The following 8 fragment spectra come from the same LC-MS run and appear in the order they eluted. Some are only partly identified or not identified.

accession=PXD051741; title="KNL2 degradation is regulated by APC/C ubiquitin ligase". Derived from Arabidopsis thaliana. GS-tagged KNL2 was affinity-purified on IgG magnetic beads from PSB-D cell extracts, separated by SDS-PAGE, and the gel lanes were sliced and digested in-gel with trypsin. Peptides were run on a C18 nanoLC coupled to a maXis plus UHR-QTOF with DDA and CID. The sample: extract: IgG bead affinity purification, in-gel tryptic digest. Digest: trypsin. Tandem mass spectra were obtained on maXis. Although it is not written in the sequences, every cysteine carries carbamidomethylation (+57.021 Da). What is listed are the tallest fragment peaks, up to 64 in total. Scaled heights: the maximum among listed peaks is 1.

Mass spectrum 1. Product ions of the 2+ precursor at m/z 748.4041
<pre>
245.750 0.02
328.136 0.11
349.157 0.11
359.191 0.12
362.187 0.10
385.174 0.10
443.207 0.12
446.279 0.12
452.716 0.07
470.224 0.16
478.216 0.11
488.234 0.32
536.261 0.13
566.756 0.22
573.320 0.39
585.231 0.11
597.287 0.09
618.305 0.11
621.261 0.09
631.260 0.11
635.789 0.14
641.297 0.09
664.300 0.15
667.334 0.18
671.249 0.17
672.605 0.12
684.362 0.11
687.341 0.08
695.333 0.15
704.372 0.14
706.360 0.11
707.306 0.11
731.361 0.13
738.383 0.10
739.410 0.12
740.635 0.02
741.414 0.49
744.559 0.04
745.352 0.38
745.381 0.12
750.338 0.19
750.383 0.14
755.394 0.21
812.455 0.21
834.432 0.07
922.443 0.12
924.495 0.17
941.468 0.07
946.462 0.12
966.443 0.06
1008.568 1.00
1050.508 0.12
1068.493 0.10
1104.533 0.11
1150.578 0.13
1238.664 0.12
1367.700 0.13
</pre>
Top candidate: KEETPVAPAPVETK [0.90]
Molecular formula: C66H110N16O23; Precursor error: +0.4 ppm; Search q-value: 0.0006; Neutral mass: 1494.794 Da; Order taken from the database: E3-T4, P5-V6, P8-A9, P10-K14
Explained peaks:
359.191 a3
470.224 b4-H2O
488.234 b4
573.320 y5
667.334 b6-NH3
684.362 b6
739.410 precursor-H2O++
741.414 y7
755.394 b7
812.455 y8
834.432 b8-H2O
1008.568 y10
1238.664 y12
1367.700 y13

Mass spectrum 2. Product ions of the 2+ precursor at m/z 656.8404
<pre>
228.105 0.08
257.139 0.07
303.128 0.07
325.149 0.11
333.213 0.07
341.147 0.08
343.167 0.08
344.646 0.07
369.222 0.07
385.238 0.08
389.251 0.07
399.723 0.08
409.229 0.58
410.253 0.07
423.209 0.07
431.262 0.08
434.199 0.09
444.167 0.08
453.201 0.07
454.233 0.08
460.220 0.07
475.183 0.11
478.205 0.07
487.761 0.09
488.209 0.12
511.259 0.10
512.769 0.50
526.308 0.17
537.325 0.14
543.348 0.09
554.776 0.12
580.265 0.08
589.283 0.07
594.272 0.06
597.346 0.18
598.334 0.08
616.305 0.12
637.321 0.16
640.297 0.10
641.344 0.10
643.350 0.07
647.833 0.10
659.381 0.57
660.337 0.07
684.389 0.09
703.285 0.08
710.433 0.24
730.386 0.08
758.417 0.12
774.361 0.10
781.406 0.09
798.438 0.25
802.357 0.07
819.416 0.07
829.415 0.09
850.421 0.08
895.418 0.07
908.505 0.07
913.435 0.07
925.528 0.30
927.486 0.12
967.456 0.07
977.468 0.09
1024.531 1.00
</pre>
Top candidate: DSGQSQLAHTLR [0.80]
Neutral mass: 1311.666 Da
Explained peaks:
389.251 y3
475.183 b5
526.308 y4
597.346 y5
647.833 precursor-H2O++
710.433 y6
908.505 y8-NH3
925.528 y8

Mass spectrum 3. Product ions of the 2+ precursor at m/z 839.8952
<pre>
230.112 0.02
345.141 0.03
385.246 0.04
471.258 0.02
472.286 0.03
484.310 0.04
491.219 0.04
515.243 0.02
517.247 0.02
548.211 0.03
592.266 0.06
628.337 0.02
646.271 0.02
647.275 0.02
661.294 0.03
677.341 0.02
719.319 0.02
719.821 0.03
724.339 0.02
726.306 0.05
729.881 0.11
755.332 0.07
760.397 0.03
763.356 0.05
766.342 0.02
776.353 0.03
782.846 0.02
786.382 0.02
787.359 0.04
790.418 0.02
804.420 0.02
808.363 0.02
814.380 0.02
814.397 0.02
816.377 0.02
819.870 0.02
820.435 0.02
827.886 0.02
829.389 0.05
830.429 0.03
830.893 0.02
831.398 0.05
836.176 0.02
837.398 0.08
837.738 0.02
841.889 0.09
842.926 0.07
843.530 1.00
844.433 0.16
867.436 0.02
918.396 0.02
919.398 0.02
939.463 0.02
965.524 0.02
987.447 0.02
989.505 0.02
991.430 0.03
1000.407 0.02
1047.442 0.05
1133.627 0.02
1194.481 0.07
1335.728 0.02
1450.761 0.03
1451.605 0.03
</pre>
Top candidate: LISAVM[+15.9949]EYYTGSDGR as its M+1 isotope [0.99]
Molecular formula: C72H112N18O26S; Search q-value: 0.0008; Neutral mass: 1677.776 Da (M+1 peak); Order taken from the database: S3-A4, G11-R15
Explained peaks:
385.246 b4
484.310 b5
491.219 y5
592.266 y6
647.275 y11++
726.306 y13++
755.332 y7
760.397 b7
782.846 y14++
830.893 precursor-NH3++
831.398 precursor-NH3++ isotope
918.396 y8
919.398 y8 isotope
1047.442 y9
1194.481 y10
1451.605 y13

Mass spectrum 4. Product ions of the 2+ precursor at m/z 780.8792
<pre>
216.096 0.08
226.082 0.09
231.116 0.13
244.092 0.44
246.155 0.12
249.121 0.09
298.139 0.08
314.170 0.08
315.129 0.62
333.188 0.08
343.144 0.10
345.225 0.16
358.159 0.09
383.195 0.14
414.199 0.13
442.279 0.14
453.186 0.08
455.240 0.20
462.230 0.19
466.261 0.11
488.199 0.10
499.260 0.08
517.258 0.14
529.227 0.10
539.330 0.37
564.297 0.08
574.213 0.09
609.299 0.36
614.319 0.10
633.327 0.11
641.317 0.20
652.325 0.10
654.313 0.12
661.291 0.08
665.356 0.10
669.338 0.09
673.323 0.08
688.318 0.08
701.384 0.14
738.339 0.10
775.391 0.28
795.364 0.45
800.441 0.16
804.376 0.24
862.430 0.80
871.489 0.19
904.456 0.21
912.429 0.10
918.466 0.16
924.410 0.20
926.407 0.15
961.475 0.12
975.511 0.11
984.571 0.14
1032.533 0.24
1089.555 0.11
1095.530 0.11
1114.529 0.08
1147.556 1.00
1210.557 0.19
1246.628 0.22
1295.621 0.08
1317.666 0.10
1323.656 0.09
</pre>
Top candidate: DQAVDGLSSDLN[+0.9840]GIR [0.95]
Molecular formula: C63H105N19O27; Precursor error: +0.7 ppm; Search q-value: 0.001; Neutral mass: 1559.744 Da; Order taken from the database: D1-Q2, S9-N12, G13-R15
Explained peaks:
216.096 a2
226.082 b2-H2O
244.092 b2
315.129 b3
345.225 y3
414.199 b4
529.227 b5
775.391 y7
862.430 y8
975.511 y9
1032.533 y10
1147.556 y11
1246.628 y12
1317.666 y13

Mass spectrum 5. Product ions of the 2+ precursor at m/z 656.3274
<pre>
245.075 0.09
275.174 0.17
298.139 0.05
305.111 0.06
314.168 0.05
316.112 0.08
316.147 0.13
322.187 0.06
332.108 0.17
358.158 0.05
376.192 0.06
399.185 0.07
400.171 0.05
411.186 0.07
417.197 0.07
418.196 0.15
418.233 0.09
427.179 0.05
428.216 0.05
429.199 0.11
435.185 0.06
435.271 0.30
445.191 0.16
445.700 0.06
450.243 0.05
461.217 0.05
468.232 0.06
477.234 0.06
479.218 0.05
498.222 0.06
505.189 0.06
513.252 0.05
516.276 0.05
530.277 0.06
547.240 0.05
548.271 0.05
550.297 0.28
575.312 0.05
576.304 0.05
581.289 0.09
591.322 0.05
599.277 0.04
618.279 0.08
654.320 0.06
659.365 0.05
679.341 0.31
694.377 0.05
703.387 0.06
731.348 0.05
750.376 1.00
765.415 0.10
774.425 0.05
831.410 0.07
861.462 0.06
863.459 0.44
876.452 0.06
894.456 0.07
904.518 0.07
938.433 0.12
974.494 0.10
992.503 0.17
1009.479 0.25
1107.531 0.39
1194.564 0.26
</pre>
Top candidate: [+26.0157]-LYDEALYEAAK [0.90]
Precursor error: +0.6 ppm; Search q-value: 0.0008; Neutral mass: 1310.640 Da; Order taken from the database: L1-Y2, E8-K11
Explained peaks:
275.174 a2
418.196 b3
418.233 y4
547.240 b4
581.289 y5
618.279 b5
694.377 y6
731.348 b6
765.415 y7
876.452 y8-H2O
894.456 y8
1009.479 y9

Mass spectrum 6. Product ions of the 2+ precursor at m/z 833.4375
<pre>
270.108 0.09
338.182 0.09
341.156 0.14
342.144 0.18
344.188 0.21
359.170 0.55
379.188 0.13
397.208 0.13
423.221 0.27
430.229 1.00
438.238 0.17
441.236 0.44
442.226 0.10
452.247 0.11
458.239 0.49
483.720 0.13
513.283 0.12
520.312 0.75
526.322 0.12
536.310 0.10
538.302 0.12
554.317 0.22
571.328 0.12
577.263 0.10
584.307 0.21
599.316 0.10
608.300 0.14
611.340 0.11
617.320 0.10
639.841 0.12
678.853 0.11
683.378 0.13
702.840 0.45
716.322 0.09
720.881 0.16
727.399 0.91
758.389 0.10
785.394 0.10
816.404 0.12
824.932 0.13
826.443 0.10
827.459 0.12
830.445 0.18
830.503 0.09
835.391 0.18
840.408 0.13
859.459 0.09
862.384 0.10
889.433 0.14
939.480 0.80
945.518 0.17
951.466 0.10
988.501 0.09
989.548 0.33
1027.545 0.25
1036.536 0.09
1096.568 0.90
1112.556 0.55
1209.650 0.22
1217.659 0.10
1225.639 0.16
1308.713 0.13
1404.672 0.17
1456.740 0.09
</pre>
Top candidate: [+26.0157]-LATELGDNVPSLPEGK [0.30]
Neutral mass: 1664.860 Da
Explained peaks:
397.208 internal LPEG
423.221 b4-H2O
430.229 y4
441.236 b4
526.322 a5
536.310 b5-H2O
554.317 b5
611.340 b6
727.399 y7
824.932 precursor-NH3++
840.408 b8
939.480 b9
1036.536 b10
1112.556 y11
1225.639 y12

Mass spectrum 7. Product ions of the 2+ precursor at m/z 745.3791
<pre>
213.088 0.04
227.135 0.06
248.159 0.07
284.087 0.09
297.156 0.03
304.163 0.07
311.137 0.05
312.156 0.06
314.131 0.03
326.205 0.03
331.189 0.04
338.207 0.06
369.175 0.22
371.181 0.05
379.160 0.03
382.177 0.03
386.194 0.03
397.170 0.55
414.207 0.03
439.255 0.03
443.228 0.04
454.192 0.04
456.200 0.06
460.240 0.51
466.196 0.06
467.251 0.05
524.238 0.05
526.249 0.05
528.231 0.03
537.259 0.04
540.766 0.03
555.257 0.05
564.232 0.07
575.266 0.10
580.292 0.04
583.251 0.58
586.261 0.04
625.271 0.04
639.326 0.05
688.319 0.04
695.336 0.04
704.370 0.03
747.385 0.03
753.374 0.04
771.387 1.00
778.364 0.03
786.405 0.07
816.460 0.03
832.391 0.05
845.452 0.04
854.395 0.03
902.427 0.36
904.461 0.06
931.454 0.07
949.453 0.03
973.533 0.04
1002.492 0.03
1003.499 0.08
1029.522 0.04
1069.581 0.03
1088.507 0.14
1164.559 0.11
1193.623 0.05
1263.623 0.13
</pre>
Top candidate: none found
Neutral mass: 1488.744 Da

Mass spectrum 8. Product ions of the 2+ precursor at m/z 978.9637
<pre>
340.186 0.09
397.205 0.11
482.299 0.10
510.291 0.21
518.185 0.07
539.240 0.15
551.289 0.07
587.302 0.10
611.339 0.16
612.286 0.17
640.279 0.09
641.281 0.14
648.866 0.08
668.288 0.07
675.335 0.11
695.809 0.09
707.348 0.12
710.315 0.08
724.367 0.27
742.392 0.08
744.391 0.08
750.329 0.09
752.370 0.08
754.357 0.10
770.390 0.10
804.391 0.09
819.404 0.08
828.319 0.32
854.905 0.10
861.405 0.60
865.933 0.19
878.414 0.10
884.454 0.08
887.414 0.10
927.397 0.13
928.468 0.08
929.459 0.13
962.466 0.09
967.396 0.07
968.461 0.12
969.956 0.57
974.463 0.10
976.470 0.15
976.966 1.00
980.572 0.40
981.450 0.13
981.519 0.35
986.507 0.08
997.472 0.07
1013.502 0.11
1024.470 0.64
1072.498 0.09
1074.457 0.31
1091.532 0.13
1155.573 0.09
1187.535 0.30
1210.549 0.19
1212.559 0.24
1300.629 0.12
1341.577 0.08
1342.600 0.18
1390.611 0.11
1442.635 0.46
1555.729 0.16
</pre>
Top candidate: QSTGPWLLFVCEN[+0.9840]GYGK [0.80]
Neutral mass: 1955.913 Da
Explained peaks:
539.240 y5
640.279 b6-NH3
668.288 y6
742.392 a7
752.370 b7-H2O
770.390 b7
828.319 y7
927.397 y8
969.956 precursor-H2O++
1013.502 b9-NH3
1074.457 y9
1187.535 y10
1300.629 y11